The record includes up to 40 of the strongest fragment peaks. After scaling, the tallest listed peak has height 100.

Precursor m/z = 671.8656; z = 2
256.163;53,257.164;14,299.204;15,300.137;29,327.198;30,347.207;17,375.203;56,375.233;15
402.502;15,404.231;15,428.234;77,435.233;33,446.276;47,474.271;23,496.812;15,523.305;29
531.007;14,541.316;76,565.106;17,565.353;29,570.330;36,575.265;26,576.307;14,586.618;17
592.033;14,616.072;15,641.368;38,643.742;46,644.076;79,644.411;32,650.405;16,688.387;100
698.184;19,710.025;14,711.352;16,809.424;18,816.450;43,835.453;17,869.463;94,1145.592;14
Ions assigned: 570.330 [y4]; 641.368 [y5 +A]; 869.463 [y7 +PM]; 435.233 [y7 2+]; 256.163 [b3 +VVG]; 327.198 [b4 +A]; 474.271 [b5 +F]; 446.276 [a5]; 300.137 [int PMA]; 375.203 [int VGAF]; 428.234 [int PMAK]; 541.316 [int PMAKL]; 688.387 [int PMAKLF]
Peptide candidates:
1. VVGAFPMAKLFY, 90%
Modifications: none
Elemental formula: C67H99N13O14S
Precursor mass error: +0.8 ppm
Explained intensity: 54%
Backbone bonds with an ion: 5 of 11
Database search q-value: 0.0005
From protein: Optic atrophy 3 protein homolog (Opa3, Q505D7)
Location: 2-13
Residues the ladder does not order: V1-G3, P6-M7, K9-Y12

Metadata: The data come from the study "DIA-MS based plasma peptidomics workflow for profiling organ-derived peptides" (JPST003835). Organism of origin: Mus musculus. Sample details: material: cerebellum; extract: endogenous peptide extract. No protease was added before measurement. Mass spectrometer used: timsTOF HT.